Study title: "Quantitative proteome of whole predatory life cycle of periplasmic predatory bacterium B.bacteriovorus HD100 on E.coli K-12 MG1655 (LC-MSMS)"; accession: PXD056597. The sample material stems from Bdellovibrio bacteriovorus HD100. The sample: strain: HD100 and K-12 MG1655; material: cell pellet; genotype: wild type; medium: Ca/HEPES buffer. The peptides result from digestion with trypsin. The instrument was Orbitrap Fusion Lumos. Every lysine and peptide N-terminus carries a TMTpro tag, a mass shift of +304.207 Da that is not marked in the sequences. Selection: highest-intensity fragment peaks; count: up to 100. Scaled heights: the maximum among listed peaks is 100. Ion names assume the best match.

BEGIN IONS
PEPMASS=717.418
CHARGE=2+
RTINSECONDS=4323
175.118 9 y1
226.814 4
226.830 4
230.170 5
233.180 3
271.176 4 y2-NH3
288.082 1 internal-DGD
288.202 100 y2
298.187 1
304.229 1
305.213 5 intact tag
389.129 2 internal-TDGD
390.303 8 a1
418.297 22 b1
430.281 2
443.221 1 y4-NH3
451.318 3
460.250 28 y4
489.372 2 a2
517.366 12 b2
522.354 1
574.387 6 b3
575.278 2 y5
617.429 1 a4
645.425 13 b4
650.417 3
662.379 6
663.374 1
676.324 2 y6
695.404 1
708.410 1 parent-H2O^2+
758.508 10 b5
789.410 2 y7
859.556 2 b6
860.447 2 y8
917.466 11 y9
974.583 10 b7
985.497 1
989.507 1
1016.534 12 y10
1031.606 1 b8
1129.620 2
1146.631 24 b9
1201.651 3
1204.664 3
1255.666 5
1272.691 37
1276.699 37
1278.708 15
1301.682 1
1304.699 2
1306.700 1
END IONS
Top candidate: LVGALTDGDIR (prob. 99%)
PTMs: only the fixed ones
Share of listed intensity explained: 67%
Bond coverage: 10 of 10
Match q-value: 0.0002
Protein: Mannose-1-phosphate guanyltransferase (Bd1685, Q6MME9)
Organism: Bdellovibrio bacteriovorus
Neutral mass: 1432.821 Da
Residues whose order the peaks leave open: none